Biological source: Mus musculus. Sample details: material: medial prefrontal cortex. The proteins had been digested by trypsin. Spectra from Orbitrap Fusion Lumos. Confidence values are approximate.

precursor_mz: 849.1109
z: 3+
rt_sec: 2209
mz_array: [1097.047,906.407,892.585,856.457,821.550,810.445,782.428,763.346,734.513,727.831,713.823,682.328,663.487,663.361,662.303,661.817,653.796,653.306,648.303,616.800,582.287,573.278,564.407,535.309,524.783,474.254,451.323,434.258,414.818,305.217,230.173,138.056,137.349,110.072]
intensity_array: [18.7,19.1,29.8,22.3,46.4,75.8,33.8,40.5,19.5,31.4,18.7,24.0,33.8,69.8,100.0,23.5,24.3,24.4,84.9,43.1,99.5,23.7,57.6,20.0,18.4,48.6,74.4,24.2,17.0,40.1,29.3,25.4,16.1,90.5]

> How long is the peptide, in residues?
It has 17 residues.

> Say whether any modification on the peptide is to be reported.
Yes, it is modified: a TMTpro tag on the N-terminus, carbamidomethylation on C8 and a TMTpro tag on K17.

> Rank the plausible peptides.
1. [+304.2071]-ETQFHTDC[+57.0215]MAQASAVLK[+304.2071] - 0.99

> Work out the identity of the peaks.
imm(H)	110.07
tag ion	305.22
b_1	434.26
y_1	451.32
b_5^2	474.25
b_6^2	524.78
b_2	535.31
y_2	564.41
b_7-18^2	573.28
b_7^2	582.29
b_8-18^2	653.31
b_8-17^2	653.80
b_8^2	662.30
b_3	663.36
y_3	663.49
b_9^2	727.83
y_4	734.51
b_10^2	763.35
b_4	810.45
y_5	821.55
y_6	892.59
b_13^2	906.41

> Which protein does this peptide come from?
Nesprin-1 (Syne1, Q6ZWR6), residues 6662 to 6678.

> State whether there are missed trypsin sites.
There are none.